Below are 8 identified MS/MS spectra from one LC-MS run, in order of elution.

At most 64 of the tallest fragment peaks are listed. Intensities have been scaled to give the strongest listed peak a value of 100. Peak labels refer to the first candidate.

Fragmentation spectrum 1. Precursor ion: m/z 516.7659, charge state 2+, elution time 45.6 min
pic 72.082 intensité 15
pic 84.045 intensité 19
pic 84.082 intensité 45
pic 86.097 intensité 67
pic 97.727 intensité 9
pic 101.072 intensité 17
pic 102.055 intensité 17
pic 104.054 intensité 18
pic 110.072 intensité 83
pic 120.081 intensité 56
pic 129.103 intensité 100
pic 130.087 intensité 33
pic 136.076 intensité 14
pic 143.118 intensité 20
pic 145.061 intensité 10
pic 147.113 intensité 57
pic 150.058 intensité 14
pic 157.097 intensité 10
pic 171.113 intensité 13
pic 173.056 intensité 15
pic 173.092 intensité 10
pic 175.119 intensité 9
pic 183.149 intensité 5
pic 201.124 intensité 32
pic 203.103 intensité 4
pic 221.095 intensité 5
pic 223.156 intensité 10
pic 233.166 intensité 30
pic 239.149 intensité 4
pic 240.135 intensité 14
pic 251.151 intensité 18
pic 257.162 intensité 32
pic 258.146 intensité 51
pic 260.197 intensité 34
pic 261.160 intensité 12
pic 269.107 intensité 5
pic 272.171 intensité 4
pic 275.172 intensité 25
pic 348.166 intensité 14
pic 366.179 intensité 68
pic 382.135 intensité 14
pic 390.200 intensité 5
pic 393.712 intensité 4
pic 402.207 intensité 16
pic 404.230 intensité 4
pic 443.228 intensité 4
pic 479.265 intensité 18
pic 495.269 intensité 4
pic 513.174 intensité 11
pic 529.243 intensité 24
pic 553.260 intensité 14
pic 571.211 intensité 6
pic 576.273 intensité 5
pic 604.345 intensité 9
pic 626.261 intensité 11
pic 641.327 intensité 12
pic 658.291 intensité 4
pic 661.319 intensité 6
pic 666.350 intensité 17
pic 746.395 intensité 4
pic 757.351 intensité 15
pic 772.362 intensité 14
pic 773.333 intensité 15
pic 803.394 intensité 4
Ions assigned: 147.113 -> y(1), 260.197 -> y(2), 641.327 -> y(5), 772.362 -> y(6), 443.228 -> y(7)++, 261.160 -> b(2), 773.333 -> b(6), 129.103 -> y(1)-H2O, 130.087 -> y(1)-NH3, 233.166 -> a(2), 382.135 -> internal HED, 513.174 -> internal MHED, 84.045 -> imm. E-H2O, 84.082 -> imm. K-NH3, 86.097 -> imm. L/I, 102.055 -> imm. E, 104.054 -> imm. M, 110.072 -> imm. H, 120.081 -> imm. F
Best match: FLMHEDIK (0.95)
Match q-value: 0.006
Organism: Nematostella vectensis
Measured neutral mass: 1031.517 Da
Order taken from the database: H4-D6
Probably co-isolated: DLHLYDQK, 2+, precursor 516.26. Ions: 275.172 -> y(2), 366.179 -> b(3), 390.200 -> y(3), 479.265 -> b(4), 553.260 -> y(4), 666.350 -> y(5), 757.351 -> b(6)

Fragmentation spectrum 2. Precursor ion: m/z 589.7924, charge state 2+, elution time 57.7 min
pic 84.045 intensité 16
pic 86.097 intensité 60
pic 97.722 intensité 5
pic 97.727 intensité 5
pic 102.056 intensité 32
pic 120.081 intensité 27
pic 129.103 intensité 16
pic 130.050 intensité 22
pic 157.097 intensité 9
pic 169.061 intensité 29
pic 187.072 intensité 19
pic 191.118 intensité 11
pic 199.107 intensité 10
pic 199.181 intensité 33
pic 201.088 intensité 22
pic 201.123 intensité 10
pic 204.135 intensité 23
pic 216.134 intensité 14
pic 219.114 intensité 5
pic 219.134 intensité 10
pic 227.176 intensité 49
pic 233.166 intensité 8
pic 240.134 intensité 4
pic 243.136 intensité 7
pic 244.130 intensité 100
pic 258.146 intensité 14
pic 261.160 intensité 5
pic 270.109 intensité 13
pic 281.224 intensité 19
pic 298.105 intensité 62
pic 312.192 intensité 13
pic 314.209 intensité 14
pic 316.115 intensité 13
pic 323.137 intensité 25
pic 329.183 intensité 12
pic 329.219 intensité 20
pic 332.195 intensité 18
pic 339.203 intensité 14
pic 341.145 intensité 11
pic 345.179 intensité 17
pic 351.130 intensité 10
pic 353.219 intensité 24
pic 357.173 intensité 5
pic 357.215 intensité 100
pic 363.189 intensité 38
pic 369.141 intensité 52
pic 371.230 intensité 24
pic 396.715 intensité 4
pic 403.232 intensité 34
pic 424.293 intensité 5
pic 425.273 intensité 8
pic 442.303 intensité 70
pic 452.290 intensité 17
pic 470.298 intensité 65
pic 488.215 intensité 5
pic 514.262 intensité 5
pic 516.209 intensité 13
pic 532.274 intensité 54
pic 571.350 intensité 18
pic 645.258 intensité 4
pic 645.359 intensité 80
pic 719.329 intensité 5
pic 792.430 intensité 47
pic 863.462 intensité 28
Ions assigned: 204.135 -> y(2), 332.195 -> y(3), 403.232 -> y(4), 532.274 -> y(5), 645.359 -> y(6), 792.430 -> y(7), 396.715 -> y(7)++, 863.462 -> y(8), 187.072 -> b(2), 316.115 -> b(3), 129.103 -> y(1)-H2O, 514.262 -> y(5)-H2O, 169.061 -> b(2)-H2O, 298.105 -> b(3)-H2O, 369.141 -> b(4)-H2O, 516.209 -> b(5)-H2O, 102.056 -> a(1), 84.045 -> imm. E-H2O, 86.097 -> imm. L/I, 120.081 -> imm. F
Best match: EGEAFLEAQGK (0.99)
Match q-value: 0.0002
Organism: Nematostella vectensis
Measured neutral mass: 1177.570 Da
Order taken from the database: E1-G2, G10-K11

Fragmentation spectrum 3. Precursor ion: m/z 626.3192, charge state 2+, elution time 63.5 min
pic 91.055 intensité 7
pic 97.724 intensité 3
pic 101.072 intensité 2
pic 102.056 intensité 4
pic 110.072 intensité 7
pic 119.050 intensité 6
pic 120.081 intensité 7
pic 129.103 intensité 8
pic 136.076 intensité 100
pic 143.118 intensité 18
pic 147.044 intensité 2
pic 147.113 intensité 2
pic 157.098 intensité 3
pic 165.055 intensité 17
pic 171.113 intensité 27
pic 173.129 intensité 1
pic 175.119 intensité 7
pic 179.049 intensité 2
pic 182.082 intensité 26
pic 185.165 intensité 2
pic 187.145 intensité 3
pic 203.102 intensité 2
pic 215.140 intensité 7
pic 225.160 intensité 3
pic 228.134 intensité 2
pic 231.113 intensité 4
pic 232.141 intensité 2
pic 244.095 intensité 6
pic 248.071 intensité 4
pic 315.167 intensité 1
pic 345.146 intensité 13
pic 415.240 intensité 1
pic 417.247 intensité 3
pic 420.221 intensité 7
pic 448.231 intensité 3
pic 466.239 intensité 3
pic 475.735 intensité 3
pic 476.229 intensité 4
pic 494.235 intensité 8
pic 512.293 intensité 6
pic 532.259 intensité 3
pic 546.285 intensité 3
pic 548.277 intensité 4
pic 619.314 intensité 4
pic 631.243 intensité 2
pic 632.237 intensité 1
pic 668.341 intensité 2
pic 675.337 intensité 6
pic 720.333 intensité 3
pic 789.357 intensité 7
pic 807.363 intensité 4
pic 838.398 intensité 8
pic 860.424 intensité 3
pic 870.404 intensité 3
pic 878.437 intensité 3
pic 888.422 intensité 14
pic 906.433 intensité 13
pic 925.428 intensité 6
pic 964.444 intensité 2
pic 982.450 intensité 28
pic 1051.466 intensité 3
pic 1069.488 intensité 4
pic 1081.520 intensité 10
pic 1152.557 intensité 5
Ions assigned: 175.119 -> y(1), 417.247 -> y(3), 546.285 -> y(4), 675.337 -> y(5), 838.398 -> y(6), 925.428 -> y(7), 982.450 -> y(8), 1081.520 -> y(9), 1152.557 -> y(10), 171.113 -> b(2), 964.444 -> y(8)-H2O, 532.259 -> y(9)-H2O++, 143.118 -> a(2), 129.103 -> internal VG-CO, 157.098 -> internal VG, 228.134 -> internal AVG, 315.167 -> internal AVGS, 102.056 -> imm. E, 136.076 -> imm. Y
Best match: VAVGSYEEIER (0.99)
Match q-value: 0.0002
Organism: Nematostella vectensis
Measured neutral mass: 1250.624 Da
Order taken from the database: I9-E10

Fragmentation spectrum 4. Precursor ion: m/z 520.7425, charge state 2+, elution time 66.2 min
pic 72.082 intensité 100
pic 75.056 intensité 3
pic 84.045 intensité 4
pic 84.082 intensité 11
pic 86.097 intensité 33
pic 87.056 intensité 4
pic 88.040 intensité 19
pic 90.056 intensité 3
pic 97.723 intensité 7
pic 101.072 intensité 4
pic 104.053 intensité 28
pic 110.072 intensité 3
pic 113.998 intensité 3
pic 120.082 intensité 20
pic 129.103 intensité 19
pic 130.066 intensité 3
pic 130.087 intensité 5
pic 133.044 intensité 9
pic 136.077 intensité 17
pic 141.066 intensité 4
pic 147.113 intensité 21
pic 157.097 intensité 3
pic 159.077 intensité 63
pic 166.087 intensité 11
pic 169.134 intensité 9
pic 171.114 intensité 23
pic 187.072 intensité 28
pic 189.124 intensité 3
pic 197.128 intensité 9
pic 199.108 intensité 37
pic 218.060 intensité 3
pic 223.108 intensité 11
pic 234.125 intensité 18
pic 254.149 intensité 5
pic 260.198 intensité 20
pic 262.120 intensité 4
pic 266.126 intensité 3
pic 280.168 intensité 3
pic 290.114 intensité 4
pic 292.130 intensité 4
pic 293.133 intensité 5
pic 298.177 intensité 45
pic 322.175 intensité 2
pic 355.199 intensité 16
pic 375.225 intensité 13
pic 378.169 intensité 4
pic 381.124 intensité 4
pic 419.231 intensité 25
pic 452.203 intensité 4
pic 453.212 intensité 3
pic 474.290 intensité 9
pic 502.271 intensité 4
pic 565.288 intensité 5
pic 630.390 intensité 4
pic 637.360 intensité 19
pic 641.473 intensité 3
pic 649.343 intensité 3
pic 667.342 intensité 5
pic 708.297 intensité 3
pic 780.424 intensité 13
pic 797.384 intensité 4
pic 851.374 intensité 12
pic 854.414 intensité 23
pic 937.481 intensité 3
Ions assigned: 147.113 -> y(1), 260.198 -> y(2), 375.225 -> y(3), 474.290 -> y(4), 637.360 -> y(5), 797.384 -> y(6), 854.414 -> y(7), 187.072 -> b(2), 129.103 -> y(1)-H2O, 130.087 -> y(1)-NH3, 88.040 -> a(1), 159.077 -> a(2), 218.060 -> internal GC[Carbamidomethyl], 378.169 -> internal YVD, 381.124 -> internal GC[Carbamidomethyl]Y, 72.082 -> imm. V, 84.082 -> imm. K-NH3, 86.097 -> imm. L/I, 133.044 -> imm. C(cam), 136.077 -> imm. Y
Best match: DAGC[Carbamidomethyl]YVDLK (0.99)
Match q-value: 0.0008
Measured neutral mass: 1039.470 Da
Order taken from the database: D1-A2

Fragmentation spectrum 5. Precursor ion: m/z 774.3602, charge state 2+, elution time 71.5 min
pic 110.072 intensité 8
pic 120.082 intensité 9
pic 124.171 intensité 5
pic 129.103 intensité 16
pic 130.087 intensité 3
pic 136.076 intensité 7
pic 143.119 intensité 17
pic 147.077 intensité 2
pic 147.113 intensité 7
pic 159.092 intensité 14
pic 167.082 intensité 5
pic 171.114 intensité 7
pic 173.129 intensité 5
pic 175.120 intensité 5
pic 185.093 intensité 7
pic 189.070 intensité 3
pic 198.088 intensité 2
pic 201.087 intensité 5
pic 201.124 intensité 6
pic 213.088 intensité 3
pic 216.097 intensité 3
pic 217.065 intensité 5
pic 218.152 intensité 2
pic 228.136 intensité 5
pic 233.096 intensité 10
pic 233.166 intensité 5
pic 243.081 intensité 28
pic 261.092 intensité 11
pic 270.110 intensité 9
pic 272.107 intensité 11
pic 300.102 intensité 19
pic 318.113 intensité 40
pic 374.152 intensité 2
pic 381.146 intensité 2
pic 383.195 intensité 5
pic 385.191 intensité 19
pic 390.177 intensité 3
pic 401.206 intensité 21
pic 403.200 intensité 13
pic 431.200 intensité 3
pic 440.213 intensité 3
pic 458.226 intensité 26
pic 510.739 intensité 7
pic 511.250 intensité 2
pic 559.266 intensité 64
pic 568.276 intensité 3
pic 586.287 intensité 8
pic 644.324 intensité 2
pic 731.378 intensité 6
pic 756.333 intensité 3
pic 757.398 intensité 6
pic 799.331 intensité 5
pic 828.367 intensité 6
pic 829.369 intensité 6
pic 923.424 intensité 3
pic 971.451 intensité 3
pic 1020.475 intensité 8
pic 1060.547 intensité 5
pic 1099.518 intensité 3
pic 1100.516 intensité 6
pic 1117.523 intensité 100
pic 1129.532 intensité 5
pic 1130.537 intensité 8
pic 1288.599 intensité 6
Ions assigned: 147.113 -> y(1), 218.152 -> y(2), 923.424 -> y(8), 1020.475 -> y(9), 510.739 -> y(9)++, 1117.523 -> y(10), 559.266 -> y(10)++, 644.324 -> y(12)++, 261.092 -> b(2), 318.113 -> b(3), 431.200 -> b(4), 129.103 -> y(1)-H2O, 130.087 -> y(1)-NH3, 201.124 -> y(2)-NH3, 1099.518 -> y(10)-H2O, 1100.516 -> y(10)-NH3, 243.081 -> b(2)-H2O, 300.102 -> b(3)-H2O, 233.096 -> a(2), 403.200 -> a(4), 143.119 -> internal GI-CO, 171.114 -> internal GI, 189.070 -> internal MG, 198.088 -> internal QS-H2O, 216.097 -> internal QS
Best match: EMGIPPEQSMETAK (0.99)
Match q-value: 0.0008
Organism: Nematostella vectensis
Measured neutral mass: 1546.706 Da
Order taken from the database: E1-M2, E7-T12

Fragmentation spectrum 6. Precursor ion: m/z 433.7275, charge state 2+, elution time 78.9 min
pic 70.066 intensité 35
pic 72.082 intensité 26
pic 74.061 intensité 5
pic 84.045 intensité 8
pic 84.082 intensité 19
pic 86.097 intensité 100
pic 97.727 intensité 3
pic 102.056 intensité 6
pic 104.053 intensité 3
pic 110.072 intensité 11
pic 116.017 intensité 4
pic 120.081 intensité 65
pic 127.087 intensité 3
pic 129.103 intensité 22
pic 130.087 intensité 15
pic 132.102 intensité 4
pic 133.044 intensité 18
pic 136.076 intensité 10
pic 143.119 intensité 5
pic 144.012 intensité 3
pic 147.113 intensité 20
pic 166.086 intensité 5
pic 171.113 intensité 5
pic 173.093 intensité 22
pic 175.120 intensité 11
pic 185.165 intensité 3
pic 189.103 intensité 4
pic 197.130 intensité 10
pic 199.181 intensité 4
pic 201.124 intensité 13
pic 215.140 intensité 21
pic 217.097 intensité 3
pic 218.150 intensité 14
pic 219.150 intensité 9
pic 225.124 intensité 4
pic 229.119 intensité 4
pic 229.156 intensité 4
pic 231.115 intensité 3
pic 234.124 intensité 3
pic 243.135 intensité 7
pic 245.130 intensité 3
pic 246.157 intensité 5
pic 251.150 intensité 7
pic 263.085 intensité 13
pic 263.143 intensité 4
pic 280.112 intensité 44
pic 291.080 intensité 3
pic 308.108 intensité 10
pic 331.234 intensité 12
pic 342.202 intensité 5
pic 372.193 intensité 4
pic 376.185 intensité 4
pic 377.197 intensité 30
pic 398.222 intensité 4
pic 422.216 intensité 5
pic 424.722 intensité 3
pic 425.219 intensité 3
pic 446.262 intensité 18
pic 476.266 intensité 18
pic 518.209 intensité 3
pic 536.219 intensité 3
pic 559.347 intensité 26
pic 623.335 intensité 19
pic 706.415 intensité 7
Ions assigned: 147.113 -> y(1), 218.150 -> y(2), 331.234 -> y(3), 446.262 -> y(4), 559.347 -> y(5), 706.415 -> y(6), 308.108 -> b(2), 536.219 -> b(4), 129.103 -> y(1)-H2O, 130.087 -> y(1)-NH3, 201.124 -> y(2)-NH3, 518.209 -> b(4)-H2O, 133.044 -> a(1), 280.112 -> a(2), 424.722 -> prec-H2O++, 229.119 -> internal ID, 342.202 -> internal IDL, 376.185 -> internal FID, 84.082 -> imm. K-NH3, 86.097 -> imm. L/I, 120.081 -> imm. F
Best match: C[Carbamidomethyl]FIDLAK (0.99)
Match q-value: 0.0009
Organism: Nematostella vectensis
Measured neutral mass: 865.440 Da
Order taken from the database: none

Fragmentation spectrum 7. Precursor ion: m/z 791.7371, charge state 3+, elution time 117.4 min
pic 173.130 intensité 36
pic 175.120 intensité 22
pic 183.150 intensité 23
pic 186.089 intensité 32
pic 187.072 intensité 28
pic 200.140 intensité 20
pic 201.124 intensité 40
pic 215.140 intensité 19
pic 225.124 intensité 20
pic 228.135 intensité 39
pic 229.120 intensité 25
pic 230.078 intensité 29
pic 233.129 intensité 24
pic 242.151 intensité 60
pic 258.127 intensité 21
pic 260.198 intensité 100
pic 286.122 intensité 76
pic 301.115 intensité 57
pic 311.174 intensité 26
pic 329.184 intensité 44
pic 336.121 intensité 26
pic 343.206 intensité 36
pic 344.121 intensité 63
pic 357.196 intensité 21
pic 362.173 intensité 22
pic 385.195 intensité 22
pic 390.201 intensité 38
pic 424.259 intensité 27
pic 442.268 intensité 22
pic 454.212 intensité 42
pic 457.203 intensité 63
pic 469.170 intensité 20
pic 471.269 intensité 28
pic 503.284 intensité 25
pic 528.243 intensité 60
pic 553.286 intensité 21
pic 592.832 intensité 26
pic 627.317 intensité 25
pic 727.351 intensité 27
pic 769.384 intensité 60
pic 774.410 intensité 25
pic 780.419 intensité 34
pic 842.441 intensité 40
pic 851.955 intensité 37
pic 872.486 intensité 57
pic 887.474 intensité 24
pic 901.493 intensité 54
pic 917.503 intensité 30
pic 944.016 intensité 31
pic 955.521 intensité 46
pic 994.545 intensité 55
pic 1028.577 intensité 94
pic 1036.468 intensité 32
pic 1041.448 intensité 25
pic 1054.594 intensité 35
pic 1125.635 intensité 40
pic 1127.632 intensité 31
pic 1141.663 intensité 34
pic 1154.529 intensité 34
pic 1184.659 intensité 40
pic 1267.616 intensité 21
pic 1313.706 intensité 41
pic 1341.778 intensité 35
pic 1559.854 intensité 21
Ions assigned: 260.198 -> y(2), 917.503 -> y(8), 1127.632 -> y(10), 1184.659 -> y(11), 592.832 -> y(11)++, 1313.706 -> y(12), 1559.854 -> y(14), 780.419 -> y(14)++, 887.474 -> y(16)++, 944.016 -> y(17)++, 186.089 -> b(3), 301.115 -> b(4), 469.170 -> b(6)-H2O, 230.078 -> internal GDG, 362.173 -> internal DVF
Best match: GAGDGELDVFVEGPLGEEKVDIK (0.90)
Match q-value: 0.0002
Organism: Nematostella vectensis
Measured neutral mass: 2372.189 Da
Order taken from the database: G1-G3, G5-E6, D8-V9, F10-V11, P14-L15, G16-D21, I22-K23

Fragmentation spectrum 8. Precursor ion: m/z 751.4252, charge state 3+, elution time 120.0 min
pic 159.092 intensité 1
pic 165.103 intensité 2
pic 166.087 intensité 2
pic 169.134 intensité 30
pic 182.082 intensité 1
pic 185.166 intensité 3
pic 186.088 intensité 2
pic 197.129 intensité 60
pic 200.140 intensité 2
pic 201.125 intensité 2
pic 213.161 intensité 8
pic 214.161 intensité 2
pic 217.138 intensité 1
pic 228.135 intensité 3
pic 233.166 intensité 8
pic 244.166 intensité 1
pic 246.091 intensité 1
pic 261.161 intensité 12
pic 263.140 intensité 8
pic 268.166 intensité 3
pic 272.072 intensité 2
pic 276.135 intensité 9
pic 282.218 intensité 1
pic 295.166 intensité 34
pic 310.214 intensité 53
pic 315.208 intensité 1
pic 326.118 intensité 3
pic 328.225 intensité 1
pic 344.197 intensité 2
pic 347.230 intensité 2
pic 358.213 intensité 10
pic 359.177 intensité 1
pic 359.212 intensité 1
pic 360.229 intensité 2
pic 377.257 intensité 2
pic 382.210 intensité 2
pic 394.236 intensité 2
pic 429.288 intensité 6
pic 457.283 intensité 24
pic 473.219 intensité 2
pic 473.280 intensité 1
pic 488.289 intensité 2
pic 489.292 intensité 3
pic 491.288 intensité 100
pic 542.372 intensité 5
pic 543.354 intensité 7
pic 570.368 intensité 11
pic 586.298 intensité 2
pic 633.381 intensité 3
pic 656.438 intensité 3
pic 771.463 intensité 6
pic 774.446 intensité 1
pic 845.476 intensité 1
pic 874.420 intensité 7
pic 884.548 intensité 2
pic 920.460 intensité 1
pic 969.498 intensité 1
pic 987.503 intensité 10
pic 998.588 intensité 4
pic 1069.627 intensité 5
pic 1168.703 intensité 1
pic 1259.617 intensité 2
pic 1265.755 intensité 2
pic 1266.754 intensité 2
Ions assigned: 347.230 -> y(3), 543.354 -> y(5), 656.438 -> y(6), 771.463 -> y(7), 884.548 -> y(8), 998.588 -> y(9), 1069.627 -> y(10), 1168.703 -> y(11), 1265.755 -> y(12), 633.381 -> y(12)++, 874.420 -> b(8), 987.503 -> b(9), 491.288 -> y(9)-NH3++, 845.476 -> y(16)-H2O++, 969.498 -> b(9)-H2O, 268.166 -> internal PVA, 310.214 -> internal IPV, 382.210 -> internal PVAN, 1266.754 -> y(12) 13C
Best match: KSEISVDDIPVANLDLPVSLK (0.99)
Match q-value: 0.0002
Organism: Nematostella vectensis
Measured neutral mass: 2251.254 Da
Order taken from the database: K1-D8, P17-V18, S19-K21

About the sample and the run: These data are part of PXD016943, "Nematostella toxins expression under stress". The sample under study is from Nematostella vectensis. Sample conditions: material: whole polyps (3 females pooled); strain: North Carolina population; treatment: control (20 °C, normal conditions). Cleavage enzyme: trypsin. The spectra come from Q Exactive, and fragmentation was by HCD.